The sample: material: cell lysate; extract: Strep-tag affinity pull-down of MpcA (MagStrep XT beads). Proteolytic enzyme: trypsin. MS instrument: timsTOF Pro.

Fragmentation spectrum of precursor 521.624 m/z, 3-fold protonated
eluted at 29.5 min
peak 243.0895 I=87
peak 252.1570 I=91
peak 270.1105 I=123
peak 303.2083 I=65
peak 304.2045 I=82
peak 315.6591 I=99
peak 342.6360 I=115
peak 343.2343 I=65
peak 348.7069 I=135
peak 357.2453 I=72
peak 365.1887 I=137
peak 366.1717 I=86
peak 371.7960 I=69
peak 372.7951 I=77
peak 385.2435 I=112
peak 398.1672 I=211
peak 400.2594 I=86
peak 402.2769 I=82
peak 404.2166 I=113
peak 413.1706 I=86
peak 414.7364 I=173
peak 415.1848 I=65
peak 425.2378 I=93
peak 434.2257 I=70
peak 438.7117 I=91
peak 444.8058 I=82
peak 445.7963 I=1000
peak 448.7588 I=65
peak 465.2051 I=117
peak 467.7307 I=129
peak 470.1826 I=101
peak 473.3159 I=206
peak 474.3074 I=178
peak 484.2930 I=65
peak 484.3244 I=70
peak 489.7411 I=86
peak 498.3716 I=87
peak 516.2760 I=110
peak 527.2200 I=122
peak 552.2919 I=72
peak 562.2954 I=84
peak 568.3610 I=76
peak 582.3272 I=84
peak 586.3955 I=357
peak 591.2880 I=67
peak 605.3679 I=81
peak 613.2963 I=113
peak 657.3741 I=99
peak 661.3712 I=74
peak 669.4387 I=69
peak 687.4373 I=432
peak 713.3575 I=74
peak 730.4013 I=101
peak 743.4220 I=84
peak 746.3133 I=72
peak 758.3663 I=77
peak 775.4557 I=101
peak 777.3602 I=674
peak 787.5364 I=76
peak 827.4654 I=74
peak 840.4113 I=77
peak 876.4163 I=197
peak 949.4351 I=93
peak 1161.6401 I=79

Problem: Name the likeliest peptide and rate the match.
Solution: {"LHNPEGEVTIAVVGK": 0.99}

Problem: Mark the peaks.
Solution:
303.2083 → y3
315.6591 → b6-18^2
365.1887 → b3
385.2435 → y4-17
398.1672 → int NPEG
402.2769 → y4
413.1706 → int PEGE
415.1848 → int EGEV
438.7117 → b8^2
473.3159 → y5
586.3955 → y6
591.2880 → b5
669.4387 → y7-18
687.4373 → y7
777.3602 → b7
876.4163 → b8

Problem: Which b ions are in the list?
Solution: b3, b5, b7 and b8.

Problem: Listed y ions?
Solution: y3, y4, y5, y6 and y7.

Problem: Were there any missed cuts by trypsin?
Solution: None.

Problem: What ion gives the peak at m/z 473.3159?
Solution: m/z 473.3159 represents y5, namely the last 5 residues (AVVGK), charge 1+.